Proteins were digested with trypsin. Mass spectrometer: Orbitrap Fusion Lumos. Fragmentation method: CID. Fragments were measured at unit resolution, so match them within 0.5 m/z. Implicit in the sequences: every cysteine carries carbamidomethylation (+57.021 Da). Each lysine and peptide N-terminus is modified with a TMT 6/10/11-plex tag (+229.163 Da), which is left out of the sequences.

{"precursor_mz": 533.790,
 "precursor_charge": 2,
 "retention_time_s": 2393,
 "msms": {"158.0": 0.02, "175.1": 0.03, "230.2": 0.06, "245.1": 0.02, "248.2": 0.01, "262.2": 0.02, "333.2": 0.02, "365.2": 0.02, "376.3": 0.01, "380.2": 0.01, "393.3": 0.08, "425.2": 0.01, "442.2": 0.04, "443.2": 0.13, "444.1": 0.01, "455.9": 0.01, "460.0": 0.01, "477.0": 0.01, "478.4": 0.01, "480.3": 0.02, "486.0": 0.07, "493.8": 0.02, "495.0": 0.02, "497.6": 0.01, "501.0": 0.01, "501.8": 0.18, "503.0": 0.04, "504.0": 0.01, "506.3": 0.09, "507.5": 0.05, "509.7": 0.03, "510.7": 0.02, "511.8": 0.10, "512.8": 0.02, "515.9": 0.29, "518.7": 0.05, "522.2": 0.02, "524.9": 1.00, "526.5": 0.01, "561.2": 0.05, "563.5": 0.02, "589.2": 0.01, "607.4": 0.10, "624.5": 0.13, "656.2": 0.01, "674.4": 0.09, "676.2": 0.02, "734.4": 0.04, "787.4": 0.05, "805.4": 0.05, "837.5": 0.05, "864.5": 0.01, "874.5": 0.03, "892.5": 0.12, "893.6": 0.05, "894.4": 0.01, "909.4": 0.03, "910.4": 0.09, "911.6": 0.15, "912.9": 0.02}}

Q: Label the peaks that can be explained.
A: 524.9 [precursor-18(2+)], 892.5 [b6], 506.3 [b2], 787.4 [b5-18], 805.4 [b5], 561.2 [y5], 893.6 [b6 M+1], 734.4 [b4], 175.1 [y1], 874.5 [b6-18], 262.2 [y2], 333.2 [y3]

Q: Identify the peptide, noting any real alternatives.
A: EFIDASR
Estimated confidence: highly likely, 85%
Not ruled out: none found

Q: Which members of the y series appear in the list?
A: y1, y2, y3 and y5.